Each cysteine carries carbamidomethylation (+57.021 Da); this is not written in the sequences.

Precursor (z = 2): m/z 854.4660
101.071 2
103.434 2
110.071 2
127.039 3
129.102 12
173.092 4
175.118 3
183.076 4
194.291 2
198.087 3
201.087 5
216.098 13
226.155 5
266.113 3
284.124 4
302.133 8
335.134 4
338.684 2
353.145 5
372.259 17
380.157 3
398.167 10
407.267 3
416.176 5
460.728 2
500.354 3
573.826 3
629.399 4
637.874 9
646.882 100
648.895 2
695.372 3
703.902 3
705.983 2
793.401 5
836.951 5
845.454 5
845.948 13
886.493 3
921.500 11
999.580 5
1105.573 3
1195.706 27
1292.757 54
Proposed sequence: EATNPPVIQEEKPKK
Confidence: 0.99
Mods: none; Chemical formula: C75H126N20O25; Calculated monoisotopic mass: 1706.9203 Da; Precursor error: -1.7 ppm; Explained intensity: 83%; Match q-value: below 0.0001; Protein match: Protein disulfide-isomerase A3 (PDIA3, P30101); Protein positions: 483-497; Taxon: Homo sapiens; Precursor neutral mass: 1706.917 Da; Residues whose order the peaks leave open: E1-A2, P6-V7, Q9-E10, P13-K15
Ions assigned: y3 372.259, y4 500.354, y5 629.399, y7 886.493, y8 999.580, y10 1195.706, y11 1292.757, y11^2 646.882, y12^2 703.902, b2 201.087, b3 302.133, b4 416.176, y1-18 129.102, y11-18^2 637.874, b2-18 183.076, b3-18 284.124, b4-18 398.167, a2 173.092, prec-18^2 845.454, prec-17^2 845.948, internal TN-18 198.087, internal TN 216.098, internal KP 226.155, internal PPVI 407.267, imm(Q) 101.071

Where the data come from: The sample comes from Homo sapiens. Sample details: material: tumor tissue; clinical group: papillary craniopharyngioma. The protein sample was treated with trypsin for digestion. Instrument used: Q Exactive Plus. Fragmentation used: HCD.